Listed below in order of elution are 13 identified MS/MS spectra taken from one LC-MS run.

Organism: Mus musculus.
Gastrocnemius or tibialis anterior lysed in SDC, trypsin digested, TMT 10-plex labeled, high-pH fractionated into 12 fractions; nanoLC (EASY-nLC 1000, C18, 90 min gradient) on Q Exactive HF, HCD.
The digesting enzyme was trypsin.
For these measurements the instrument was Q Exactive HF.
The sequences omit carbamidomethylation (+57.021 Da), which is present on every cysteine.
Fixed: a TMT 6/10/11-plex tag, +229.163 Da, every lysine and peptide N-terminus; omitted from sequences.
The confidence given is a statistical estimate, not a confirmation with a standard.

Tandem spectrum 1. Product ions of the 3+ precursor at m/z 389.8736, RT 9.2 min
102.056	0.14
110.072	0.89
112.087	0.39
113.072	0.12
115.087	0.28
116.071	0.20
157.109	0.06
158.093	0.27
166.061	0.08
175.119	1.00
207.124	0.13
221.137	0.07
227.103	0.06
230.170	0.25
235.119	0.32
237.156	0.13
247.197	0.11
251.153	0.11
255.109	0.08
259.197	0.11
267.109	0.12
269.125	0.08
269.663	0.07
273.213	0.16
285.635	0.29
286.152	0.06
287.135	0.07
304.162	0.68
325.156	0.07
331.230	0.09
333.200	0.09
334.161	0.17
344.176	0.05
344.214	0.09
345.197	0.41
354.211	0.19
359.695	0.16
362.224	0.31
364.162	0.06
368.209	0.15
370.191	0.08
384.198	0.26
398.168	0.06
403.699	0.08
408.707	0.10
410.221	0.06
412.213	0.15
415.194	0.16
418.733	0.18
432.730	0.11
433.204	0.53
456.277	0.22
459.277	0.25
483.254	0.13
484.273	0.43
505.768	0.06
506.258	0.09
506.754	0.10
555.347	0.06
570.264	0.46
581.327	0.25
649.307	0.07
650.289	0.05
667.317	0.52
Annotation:
175.119  y1 +R
304.162  y2 +E
433.204  y3 +E
570.264  y4 +H
285.635  y4(2+)
667.317  y5 +P
334.161  y5(2+)
412.213  y6(2+) +R
345.197  b1 +D
251.153  b2(2+) +R
368.209  b4(2+) +PH
432.730  b5(2+) +E
157.109  y1-18
158.093  y1-17
286.152  y2-18
287.135  y2-17
415.194  y3-18
649.307  y5-18
650.289  y5-17
325.156  y5-18(2+)
403.699  y6-17(2+)
484.273  b2-17
581.327  b3-17
359.695  b4-17(2+)
384.198  parent-17(3+)
207.124  internal-PH-28
235.119  internal-PH
267.109  internal-HE
364.162  internal-PHE
102.056  imm E
110.072  imm H
112.087  imm R-17
230.170  intact tag
Shortlist:
1. DRPHEER (0.99)
Bond coverage: 6 of 6

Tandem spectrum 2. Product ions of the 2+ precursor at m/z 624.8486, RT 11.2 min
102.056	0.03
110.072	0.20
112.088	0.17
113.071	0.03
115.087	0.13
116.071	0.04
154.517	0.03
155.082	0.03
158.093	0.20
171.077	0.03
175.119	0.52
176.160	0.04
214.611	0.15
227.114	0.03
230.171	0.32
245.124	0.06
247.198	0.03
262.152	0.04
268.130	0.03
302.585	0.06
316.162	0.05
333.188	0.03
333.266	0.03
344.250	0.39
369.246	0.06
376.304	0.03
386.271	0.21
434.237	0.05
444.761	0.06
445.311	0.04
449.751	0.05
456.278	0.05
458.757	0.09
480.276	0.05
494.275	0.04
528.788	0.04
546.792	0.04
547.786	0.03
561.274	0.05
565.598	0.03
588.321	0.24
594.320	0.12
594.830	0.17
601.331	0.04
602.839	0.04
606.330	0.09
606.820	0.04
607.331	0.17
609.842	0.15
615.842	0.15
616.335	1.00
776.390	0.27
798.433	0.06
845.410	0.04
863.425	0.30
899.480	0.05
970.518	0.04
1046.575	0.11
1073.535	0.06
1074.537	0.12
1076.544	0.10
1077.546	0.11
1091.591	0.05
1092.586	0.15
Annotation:
175.119  y1 +R
262.152  y2 +S
333.188  y3 +A
434.237  y4 +T
776.390  y8
863.425  y9 +S
386.271  b1 +R
458.757  b7(2+)
494.275  b8(2+) +A
158.093  y1-17
245.124  y2-17
316.162  y3-17
845.410  y9-18
456.278  b2-17
798.433  b6-17
899.480  b7-17
449.751  b7-18(2+)
970.518  b8-17
528.788  b9-18(2+)
445.311  a2
615.842  parent-18(2+)
616.335  parent-17(2+)
112.088  imm R-17
230.171  intact tag
Shortlist:
1. RSPTGSTASR (0.99)
Bond coverage: 6 of 9
Protein: CLIP-associating protein 1 (Clasp1, Q80TV8)
Organism: Mus musculus

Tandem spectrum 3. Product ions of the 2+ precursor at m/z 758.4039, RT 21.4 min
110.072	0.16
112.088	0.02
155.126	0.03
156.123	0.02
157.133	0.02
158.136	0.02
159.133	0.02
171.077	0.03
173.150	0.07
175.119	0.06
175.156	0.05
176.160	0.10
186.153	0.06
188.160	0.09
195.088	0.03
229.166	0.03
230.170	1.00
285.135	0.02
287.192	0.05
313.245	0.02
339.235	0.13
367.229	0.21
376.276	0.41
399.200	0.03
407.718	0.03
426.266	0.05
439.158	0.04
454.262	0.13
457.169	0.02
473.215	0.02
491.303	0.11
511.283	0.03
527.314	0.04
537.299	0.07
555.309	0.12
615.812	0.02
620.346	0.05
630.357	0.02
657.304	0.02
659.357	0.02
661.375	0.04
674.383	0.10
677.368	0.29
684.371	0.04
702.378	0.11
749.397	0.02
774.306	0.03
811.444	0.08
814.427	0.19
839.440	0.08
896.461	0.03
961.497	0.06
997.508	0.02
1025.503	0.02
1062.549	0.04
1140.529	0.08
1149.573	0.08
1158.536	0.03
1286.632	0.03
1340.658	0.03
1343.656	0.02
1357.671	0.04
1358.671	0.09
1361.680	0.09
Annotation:
376.276  y1 +K
491.303  y2 +D
620.346  y3 +E
677.368  y4 +G
814.427  y5 +H
407.718  y5(2+)
961.497  y6 +F
1062.549  y7 +T
1149.573  y8 +S
367.229  b1 +H
454.262  b2 +S
555.309  b3 +T
702.378  b4 +F
839.440  b5 +H
896.461  b6 +G
1025.503  b7 +E
1140.529  b8 +D
659.357  y4-18
399.200  y5-17(2+)
537.299  b3-18
684.371  b4-18
339.235  a1
426.266  a2
527.314  a3
674.383  a4
811.444  a5
997.508  a7
749.397  parent-18(2+)
195.088  internal-HG
285.135  internal-FH
439.158  internal-HGED
473.215  internal-STFH
110.072  imm H
230.170  intact tag
Shortlist:
1. HSTFHGEDK (0.99)
Bond coverage: 8 of 8
Protein: Stromal interaction molecule 1 (Stim1, P70302)
Organism: Mus musculus

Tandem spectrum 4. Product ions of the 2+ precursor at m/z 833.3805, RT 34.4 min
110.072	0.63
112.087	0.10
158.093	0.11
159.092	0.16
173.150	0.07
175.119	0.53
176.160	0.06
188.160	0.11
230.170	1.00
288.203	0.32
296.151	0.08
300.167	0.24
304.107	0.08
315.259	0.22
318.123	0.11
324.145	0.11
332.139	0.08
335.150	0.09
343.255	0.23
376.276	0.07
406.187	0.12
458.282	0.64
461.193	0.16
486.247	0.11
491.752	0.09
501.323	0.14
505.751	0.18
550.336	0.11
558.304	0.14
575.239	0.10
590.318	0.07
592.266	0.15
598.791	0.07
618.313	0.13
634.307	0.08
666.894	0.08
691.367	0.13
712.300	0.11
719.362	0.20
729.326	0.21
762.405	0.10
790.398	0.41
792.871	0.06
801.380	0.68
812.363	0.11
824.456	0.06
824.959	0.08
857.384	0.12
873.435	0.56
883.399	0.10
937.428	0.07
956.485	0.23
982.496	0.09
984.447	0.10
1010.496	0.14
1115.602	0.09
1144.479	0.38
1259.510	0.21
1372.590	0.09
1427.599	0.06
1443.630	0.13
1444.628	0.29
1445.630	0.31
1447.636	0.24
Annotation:
175.119  y1 +R
335.150  y2 +C
406.187  y3 +A
592.266  y4 +W
729.326  y5 +H
343.255  b1 +L
458.282  b2 +D
618.313  b3 +C
719.362  b4 +T
790.398  b5 +A
937.428  b6 +M(ox)
158.093  y1-17
318.123  y2-17
575.239  y4-17
712.300  y5-17
812.363  y6-64
883.399  y7-64
984.447  y8-64
1144.479  y9-64
1259.510  y10-64
873.435  b6-64
1010.496  b7-64
315.259  a1
590.318  a3
691.367  a4
762.405  a5
801.380  parent-64(2+)
110.072  imm H
112.087  imm R-17
159.092  imm W
230.170  intact tag
Shortlist:
1. LDCTAM(ox)HWACR (0.99)
Bond coverage: 10 of 10
Protein: Ankyrin repeat domain-containing protein 2 (Ankrd2, Q9WV06)
Organism: Mus musculus

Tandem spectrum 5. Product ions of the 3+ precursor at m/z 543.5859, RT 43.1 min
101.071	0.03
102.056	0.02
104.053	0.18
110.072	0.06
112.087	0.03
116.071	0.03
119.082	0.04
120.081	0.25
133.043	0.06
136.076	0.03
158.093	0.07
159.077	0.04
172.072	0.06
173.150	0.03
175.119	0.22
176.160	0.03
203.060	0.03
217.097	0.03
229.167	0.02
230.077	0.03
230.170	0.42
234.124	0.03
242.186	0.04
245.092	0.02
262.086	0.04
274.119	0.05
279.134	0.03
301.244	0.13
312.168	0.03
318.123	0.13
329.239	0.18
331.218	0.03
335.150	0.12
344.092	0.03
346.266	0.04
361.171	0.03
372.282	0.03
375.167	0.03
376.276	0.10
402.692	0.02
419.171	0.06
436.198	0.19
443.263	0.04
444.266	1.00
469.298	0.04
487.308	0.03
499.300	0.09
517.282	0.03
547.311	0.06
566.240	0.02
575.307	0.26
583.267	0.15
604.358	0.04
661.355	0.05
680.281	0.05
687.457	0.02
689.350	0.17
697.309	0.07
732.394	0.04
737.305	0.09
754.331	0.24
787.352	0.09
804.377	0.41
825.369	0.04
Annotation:
175.119  y1 +R
335.150  y2 +C
436.198  y3 +T
583.267  y4 +F
697.309  y5 +N
754.331  y6 +G
825.369  y7 +A
329.239  b1 +V
444.266  b2 +D
575.307  b3 +M
689.350  b4 +N
804.377  b5 +D
158.093  y1-17
318.123  y2-17
419.171  y3-17
566.240  y4-17
680.281  y5-17
737.305  y6-17
787.352  b5-17
301.244  a1
547.311  a3
661.355  a4
172.072  internal-GN
230.077  internal-ND
262.086  internal-TC
104.053  imm M
112.087  imm R-17
120.081  imm F
133.043  imm C(cam)
230.170  intact tag
Shortlist:
1. VDMNDAGNFTCR (0.99)
Bond coverage: 11 of 11
Protein: Titin (Ttn, A2ASS6)
Organism: Mus musculus

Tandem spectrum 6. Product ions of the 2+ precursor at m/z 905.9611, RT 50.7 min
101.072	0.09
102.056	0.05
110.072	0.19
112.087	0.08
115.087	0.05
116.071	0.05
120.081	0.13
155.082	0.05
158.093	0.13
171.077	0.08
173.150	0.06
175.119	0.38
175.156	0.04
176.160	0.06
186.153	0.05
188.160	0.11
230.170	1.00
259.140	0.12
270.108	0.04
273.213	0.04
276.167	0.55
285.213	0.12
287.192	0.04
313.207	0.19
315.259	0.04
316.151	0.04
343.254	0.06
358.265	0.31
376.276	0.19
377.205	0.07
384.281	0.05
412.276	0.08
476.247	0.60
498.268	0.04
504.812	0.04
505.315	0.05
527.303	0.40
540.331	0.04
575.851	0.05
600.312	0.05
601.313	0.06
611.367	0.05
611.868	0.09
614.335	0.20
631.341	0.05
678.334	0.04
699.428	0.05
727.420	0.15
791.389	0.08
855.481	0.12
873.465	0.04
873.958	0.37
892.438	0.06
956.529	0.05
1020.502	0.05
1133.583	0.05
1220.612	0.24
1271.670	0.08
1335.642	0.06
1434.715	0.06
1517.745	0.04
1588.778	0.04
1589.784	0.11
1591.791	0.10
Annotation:
175.119  y1 +R
276.167  y2 +T
476.247  y4 +AE
791.389  y7 +SLD
892.438  y8 +T
1020.502  y9 +Q
1133.583  y10 +L
1220.612  y11 +S
1434.715  y13 +VD
377.205  b1 +M(ox)
678.334  b4 +VDS
158.093  y1-17
259.140  y2-17
412.276  b2-64
527.303  b3-64
614.335  b4-64
727.420  b5-64
855.481  b6-64
956.529  b7-64
1271.670  b10-64
1517.745  b12-18
873.958  parent-64(2+)
316.151  internal-DSL
101.072  imm Q
102.056  imm E
112.087  imm R-17
230.170  intact tag
Shortlist:
1. M(ox)VDSLQTSLDAETR (0.99)
Bond coverage: 9 of 13

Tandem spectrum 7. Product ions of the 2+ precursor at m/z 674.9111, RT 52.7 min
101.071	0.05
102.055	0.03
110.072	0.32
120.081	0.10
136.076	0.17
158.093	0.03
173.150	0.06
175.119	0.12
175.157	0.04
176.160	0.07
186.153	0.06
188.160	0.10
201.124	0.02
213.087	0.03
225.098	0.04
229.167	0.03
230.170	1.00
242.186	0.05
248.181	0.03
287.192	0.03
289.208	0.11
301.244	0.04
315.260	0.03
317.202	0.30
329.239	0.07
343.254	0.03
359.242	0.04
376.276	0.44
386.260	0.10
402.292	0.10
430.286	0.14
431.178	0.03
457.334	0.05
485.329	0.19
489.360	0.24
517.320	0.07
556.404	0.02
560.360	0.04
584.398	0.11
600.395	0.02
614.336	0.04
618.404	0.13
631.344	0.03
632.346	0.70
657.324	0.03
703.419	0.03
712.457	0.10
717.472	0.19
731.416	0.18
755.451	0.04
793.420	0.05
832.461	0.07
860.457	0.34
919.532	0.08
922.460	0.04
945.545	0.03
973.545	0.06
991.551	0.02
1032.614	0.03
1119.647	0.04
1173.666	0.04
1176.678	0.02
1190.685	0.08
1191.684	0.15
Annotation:
376.276  y1 +K
489.360  y2 +I
618.404  y3 +E
717.472  y4 +V
359.242  y4(2+)
919.532  y6 +SD
1032.614  y7 +L
317.202  b1 +S
430.286  b2 +L
517.320  b3 +S
632.346  b4 +D
731.416  b5 +V
860.457  b6 +E
973.545  b7 +I
600.395  y3-18
614.336  b4-18
289.208  a1
402.292  a2
703.419  a5
832.461  a6
945.545  a7
201.124  internal-LS
431.178  internal-SDVE
102.055  imm E
230.170  intact tag
Shortlist:
1. SLSDVEIK (0.99)
Bond coverage: 7 of 7
Protein: Xin actin-binding repeat-containing protein 2 (Xirp2, Q4U4S6)
Organism: Mus musculus
Apparently also in the isolation window: VGVVQYSHEGTFEAIR (3+), giving y1 175.119, b2 386.260, b3 485.329, b4 584.398, b5 712.457, y7 793.420, y8 922.460

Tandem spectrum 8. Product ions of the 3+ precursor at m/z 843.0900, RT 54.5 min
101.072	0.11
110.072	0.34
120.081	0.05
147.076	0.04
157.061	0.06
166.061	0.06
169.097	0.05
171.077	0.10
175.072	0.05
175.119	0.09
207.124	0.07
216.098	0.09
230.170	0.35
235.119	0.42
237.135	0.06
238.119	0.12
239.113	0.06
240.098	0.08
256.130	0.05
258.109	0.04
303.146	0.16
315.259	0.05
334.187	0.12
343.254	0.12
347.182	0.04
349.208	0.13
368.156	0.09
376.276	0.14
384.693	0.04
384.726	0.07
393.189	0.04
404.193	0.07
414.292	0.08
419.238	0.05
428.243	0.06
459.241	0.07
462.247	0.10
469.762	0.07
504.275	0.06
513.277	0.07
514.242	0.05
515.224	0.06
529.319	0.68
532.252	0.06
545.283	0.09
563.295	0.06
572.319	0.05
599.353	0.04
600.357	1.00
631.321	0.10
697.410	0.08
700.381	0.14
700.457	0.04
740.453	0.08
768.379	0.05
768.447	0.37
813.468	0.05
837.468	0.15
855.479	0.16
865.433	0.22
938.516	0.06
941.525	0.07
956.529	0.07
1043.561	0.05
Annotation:
303.146  y2 +HF
404.193  y3 +T
532.252  y4 +Q
631.321  y5 +V
768.379  y6 +H
384.693  y6(2+)
865.433  y7 +P
343.254  b1 +L
414.292  b2 +A
529.319  b3 +D
600.357  b4 +A
697.410  b5 +P
768.447  b6 +A
855.479  b7 +S
956.529  b8 +T
1043.561  b9 +S
514.242  y4-18
515.224  y4-17
837.468  b7-18
938.516  b8-18
315.259  a1
740.453  a6
147.076  internal-SS-28
157.061  internal-SS-18
169.097  internal-AP
175.072  internal-SS
207.124  internal-PH-28
216.098  internal-SQ
235.119  internal-PH
237.135  internal-HV
238.119  internal-PAS-18
239.113  internal-TH
256.130  internal-PAS
258.109  internal-ADA
334.187  internal-VPH
462.247  internal-PHVQ
563.295  internal-PHVQT
101.072  imm Q
110.072  imm H
120.081  imm F
230.170  intact tag
Shortlist:
1. LADAPASTSSSSQMVPHVQTHF (0.99)
Bond coverage: 15 of 21
Protein: Myotubularin (Mtm1, Q9Z2C5)
Organism: Mus musculus

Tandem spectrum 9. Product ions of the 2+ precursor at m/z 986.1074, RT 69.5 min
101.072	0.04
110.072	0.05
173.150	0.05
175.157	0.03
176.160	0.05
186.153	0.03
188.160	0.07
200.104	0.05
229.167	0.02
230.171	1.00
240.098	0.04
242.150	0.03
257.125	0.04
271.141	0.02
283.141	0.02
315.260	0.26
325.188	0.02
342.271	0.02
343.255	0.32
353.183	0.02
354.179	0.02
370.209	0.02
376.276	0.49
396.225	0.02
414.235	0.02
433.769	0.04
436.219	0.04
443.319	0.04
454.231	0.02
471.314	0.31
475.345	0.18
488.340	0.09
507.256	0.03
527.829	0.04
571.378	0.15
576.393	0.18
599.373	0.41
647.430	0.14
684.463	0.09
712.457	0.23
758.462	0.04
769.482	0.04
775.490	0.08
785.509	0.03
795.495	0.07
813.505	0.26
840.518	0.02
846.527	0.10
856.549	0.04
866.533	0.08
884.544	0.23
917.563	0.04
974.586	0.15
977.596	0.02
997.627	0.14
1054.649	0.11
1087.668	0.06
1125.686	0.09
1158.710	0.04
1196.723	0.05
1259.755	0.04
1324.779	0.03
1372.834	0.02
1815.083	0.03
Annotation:
376.276  y1 +K
475.345  y2 +V
576.393  y3 +T
647.430  y4 +A
775.490  y5 +Q
846.527  y6 +A
917.563  y7 +A
974.586  y8 +G
1087.668  y9 +L
1158.710  y10 +A
1259.755  y11 +T
1372.834  y12 +L
343.255  b1 +I
471.314  b2 +Q
599.373  b3 +Q
712.457  b4 +L
813.505  b5 +T
884.544  b6 +A
997.627  b7 +L
1054.649  b8 +G
1125.686  b9 +A
1196.723  b10 +A
1324.779  b11 +Q
758.462  y5-17
795.495  b5-18
866.533  b6-18
315.260  a1
443.319  a2
571.378  a3
684.463  a4
785.509  a5
856.549  a6
977.596  parent-17(2+)
200.104  internal-AQ
242.150  internal-QL
257.125  internal-QQ
271.141  internal-AAQ
370.209  internal-QQL
414.235  internal-QLTA
101.072  imm Q
230.171  intact tag
Shortlist:
1. IQQLTALGAAQATVK (0.99)
Bond coverage: 14 of 14
Protein: Prefoldin subunit 5 (Pfdn5, Q9WU28)
Organism: Mus musculus

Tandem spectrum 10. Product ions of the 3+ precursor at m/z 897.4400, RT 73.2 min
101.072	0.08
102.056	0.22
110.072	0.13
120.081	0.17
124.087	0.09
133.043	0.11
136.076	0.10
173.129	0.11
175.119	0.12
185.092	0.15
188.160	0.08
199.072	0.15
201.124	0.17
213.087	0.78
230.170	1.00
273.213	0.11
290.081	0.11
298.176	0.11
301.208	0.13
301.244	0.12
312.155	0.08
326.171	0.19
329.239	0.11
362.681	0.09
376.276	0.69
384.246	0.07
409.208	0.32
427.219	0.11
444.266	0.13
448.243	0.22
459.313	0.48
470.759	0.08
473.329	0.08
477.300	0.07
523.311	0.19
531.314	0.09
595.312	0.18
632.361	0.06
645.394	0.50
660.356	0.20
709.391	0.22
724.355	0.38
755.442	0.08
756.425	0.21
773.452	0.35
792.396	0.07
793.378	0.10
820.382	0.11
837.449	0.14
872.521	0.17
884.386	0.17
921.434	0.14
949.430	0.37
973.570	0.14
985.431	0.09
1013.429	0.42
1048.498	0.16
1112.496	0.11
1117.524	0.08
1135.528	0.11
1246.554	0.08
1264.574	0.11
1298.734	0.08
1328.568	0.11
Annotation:
376.276  y1 +K
523.311  y2 +M(ox)
709.391  y3 +W
837.449  y4 +Q
1048.498  y15(2+)
301.208  b1 +A
448.243  b2 +M(ox)
595.312  b3 +F
724.355  b4 +E
884.386  b5 +C
1013.429  b6 +E
1112.496  b7 +V
1328.568  b9 +SE
459.313  y2-64
645.394  y3-64
773.452  y4-64
872.521  y5-64
973.570  y6-64
1298.734  y9-64
384.246  b2-64
531.314  b3-64
660.356  b4-64
820.382  b5-64
949.430  b6-64
1135.528  b8-64
1264.574  b9-64
273.213  a1
985.431  a6
326.171  internal-PDI
427.219  internal-PDIT
101.072  imm Q
102.056  imm E
120.081  imm F
133.043  imm C(cam)
230.170  intact tag
Shortlist:
1. AM(ox)FECEVSEPDITVQWM(ox)K (0.99)
Bond coverage: 12 of 17
Protein: Titin (Ttn, A2ASS6)
Organism: Mus musculus

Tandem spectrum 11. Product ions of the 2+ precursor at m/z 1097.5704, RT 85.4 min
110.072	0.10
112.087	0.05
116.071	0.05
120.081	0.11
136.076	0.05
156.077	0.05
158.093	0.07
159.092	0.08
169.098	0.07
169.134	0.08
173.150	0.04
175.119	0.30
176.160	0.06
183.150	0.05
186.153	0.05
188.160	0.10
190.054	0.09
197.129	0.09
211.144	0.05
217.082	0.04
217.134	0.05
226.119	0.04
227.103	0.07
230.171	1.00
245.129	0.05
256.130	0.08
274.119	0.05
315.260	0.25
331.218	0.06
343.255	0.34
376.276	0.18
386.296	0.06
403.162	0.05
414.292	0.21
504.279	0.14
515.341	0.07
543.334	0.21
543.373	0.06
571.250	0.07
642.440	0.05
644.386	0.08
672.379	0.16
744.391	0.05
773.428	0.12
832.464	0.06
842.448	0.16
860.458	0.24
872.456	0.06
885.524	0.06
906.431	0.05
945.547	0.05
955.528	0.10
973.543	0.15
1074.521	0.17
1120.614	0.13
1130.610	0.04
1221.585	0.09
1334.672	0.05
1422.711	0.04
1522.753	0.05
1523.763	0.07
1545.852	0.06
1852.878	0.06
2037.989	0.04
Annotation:
175.119  y1 +R
504.279  y4 +LSE
906.431  y7 +SWE
1074.521  y9 +PA
1221.585  y10 +F
1334.672  y11 +I
1522.753  y13 +TS
343.255  b1 +L
414.292  b2 +A
543.334  b3 +E
672.379  b4 +E
773.428  b5 +T
860.458  b6 +S
973.543  b7 +I
1120.614  b8 +F
158.093  y1-17
842.448  b6-18
955.528  b7-18
315.260  a1
386.296  a2
515.341  a3
644.386  a4
832.464  a6
945.547  a7
169.098  internal-PA
217.082  internal-SE
217.134  internal-FP-28
245.129  internal-FP
256.130  internal-PAS
274.119  internal-SW
403.162  internal-SWE
571.250  internal-PASWE
112.087  imm R-17
120.081  imm F
159.092  imm W
230.171  intact tag
1523.763  y13 13C
Shortlist:
1. LAEETSIFPASWELSER (0.99)
Bond coverage: 11 of 16
Protein: Melanoregulin (Mreg, Q6NVG5)
Organism: Mus musculus

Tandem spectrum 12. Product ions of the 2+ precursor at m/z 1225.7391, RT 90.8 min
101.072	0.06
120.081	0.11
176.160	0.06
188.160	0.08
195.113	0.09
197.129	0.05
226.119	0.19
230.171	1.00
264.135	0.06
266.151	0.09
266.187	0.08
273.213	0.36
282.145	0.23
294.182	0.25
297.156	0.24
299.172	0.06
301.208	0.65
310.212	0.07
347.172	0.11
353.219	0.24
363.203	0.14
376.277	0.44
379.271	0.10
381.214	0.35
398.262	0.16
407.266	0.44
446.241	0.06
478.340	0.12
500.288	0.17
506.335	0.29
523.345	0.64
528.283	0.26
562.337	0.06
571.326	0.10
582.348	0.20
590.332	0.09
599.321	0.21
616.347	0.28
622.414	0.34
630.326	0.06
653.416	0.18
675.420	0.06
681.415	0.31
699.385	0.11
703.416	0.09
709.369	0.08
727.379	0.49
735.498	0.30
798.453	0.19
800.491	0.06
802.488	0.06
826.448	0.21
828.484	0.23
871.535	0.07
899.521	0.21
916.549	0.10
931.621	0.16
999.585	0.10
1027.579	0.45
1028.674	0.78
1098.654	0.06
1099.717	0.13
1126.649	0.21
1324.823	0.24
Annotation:
376.277  y1 +K
523.345  y2 +F
622.414  y3 +V
735.498  y4 +L
931.621  y6 +PV
1028.674  y7 +P
1099.717  y8 +A
1324.823  y10 +PQ
301.208  b1 +A
398.262  b2 +P
582.348  b4 +PS
681.415  b5 +V
828.484  b6 +F
899.521  b7 +A
1027.579  b8 +Q
1126.649  b9 +V
273.213  a1
653.416  a5
800.491  a6
999.585  a8
1098.654  a9
195.113  internal-PP
197.129  internal-VP
226.119  internal-PQ
264.135  internal-PPS-18
266.151  internal-APP
282.145  internal-PPS
294.182  internal-PPV
297.156  internal-PQA
299.172  internal-AQV
310.212  internal-PVL
347.172  internal-FAQ
381.214  internal-PPSV
407.266  internal-PPVL
446.241  internal-VFAQ
506.335  internal-PPVLV
528.283  internal-PPSVF
590.332  internal-PQAPPV
599.321  internal-PPSVFA
630.326  internal-PSVFAQ
101.072  imm Q
120.081  imm F
230.171  intact tag
Shortlist:
1. APPSVFAQVPQAPPVLVFK (0.99)
Bond coverage: 15 of 18
Protein: Aspartate aminotransferase, cytoplasmic (Got1, P05201)
Organism: Mus musculus

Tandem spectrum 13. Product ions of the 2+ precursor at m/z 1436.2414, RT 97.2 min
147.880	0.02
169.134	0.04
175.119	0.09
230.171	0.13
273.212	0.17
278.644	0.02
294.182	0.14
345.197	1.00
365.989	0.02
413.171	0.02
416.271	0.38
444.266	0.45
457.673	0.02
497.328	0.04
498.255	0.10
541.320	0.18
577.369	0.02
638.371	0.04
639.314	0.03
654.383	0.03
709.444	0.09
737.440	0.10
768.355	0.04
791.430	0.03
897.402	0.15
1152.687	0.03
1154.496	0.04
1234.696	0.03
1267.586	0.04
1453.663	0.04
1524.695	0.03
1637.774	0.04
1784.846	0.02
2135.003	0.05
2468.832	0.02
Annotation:
175.119  y1 +R
639.314  y5
768.355  y6 +E
897.402  y7 +E
1154.496  y10 +AAD
1267.586  y11 +I
1453.663  y12 +W
1524.695  y13 +A
1637.774  y14 +I
2135.003  y19
345.197  b1 +D
444.266  b2 +V
541.320  b3 +P
638.371  b4 +P
737.440  b5 +V
1234.696  b10
416.271  a2
709.444  a5
294.182  internal-VPP
498.255  internal-PTLAD
230.171  intact tag
Shortlist:
1. DVPPVPTLADIAWIAADEEETYAR (0.99)
Bond coverage: 14 of 23
Protein: Mitochondrial fission regulator 1-like (Mtfr1l, Q9CWE0)
Organism: Mus musculus